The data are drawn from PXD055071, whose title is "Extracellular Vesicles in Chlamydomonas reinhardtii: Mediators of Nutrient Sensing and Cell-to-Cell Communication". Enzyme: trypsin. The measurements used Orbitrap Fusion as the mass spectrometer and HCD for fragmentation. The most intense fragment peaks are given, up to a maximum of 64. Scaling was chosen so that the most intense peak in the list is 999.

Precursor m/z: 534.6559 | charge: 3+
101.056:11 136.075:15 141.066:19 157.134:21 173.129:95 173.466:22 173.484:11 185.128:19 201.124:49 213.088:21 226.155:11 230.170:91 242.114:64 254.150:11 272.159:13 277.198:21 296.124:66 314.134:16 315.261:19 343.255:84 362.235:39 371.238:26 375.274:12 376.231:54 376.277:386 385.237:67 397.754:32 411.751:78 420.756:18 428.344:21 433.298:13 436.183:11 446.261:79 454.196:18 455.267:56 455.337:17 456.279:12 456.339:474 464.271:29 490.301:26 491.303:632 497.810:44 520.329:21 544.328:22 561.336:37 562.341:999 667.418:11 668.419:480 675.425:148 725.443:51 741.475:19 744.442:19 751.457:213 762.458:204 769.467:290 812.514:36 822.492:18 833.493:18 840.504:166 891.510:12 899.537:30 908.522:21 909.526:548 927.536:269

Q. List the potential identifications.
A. [TMT6plex]-LLPDTASLADK[TMT6plex]
Assignment confidence: very high, 99%
Next best: nothing close

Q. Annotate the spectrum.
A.
376.277  y1
491.303  y2
562.341  y3
675.425  y4
762.458  y5
833.493  y6
343.255  b1
456.339  b2
668.419  b4
769.467  b5
840.504  b6
927.536  b7
544.328  y3-18
744.442  y5-18
751.457  b5-18
822.492  b6-18
909.526  b7-18
315.261  a1
428.344  a2
741.475  a5
812.514  a6
899.537  a7
157.134  internal-LA-28
173.129  internal-SL-28
185.128  internal-LA
201.124  internal-SL
213.088  internal-PD
254.150  internal-ASL-18
272.159  internal-ASL
296.124  internal-PDT-18
314.134  internal-PDT
230.170  intact tag